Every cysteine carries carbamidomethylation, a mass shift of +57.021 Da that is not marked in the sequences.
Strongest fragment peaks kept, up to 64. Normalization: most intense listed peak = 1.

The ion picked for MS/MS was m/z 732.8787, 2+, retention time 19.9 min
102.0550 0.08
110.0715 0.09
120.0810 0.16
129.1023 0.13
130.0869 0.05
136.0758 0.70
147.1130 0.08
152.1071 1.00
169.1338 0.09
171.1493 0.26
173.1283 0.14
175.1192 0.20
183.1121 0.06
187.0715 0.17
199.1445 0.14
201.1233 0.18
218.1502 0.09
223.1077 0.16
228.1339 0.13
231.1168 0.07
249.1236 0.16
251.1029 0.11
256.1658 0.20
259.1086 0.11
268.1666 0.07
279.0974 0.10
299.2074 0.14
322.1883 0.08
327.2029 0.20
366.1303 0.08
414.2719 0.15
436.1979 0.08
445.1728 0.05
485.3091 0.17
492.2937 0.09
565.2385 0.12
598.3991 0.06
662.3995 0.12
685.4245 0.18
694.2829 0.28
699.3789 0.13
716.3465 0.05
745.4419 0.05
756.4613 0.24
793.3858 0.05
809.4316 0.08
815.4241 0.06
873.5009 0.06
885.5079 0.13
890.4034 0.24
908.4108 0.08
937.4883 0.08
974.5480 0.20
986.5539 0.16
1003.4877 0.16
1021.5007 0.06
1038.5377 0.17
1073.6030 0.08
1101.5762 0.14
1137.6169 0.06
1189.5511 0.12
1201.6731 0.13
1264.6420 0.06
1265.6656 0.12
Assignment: LSYDTEASIAK[+68.0262]AK (prob. 90%)
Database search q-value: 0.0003; Protein match: Transaldolase B (talB, P0A871); Residues: 101-113; Taxon: Escherichia coli; Measured neutral mass: 1463.743 Da
What each peak is: 147.1130 is y1, 218.1502 is y2, 414.2719 is y3, 485.3091 is y4, 598.3991 is y5, 685.4245 is y6, 756.4613 is y7, 885.5079 is y8, 986.5539 is y9, 1101.5762 is y10, 1264.6420 is y11, 201.1233 is b2, 129.1023 is y1-H2O, 130.0869 is y1-NH3, 183.1121 is b2-H2O, 173.1283 is a2, 366.1303 is int SYD, 102.0550 is imm E, 136.0758 is imm Y

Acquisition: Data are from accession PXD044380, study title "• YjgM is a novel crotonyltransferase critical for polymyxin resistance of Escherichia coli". The sample material stems from Escherichia coli. The study asks whether lysine crotonylation occurs in Escherichia coli and how the crotonyltransferase YjgM affects polymyxin resistance through crotonylation of PmrA. Crotonylated peptides were enriched from whole-cell protein digests and analysed by LC-MS/MS. Only one wild-type run is deposited here. Digested with trypsin. The peptide ions were fragmented by HCD; the mass spectrometer was Q Exactive.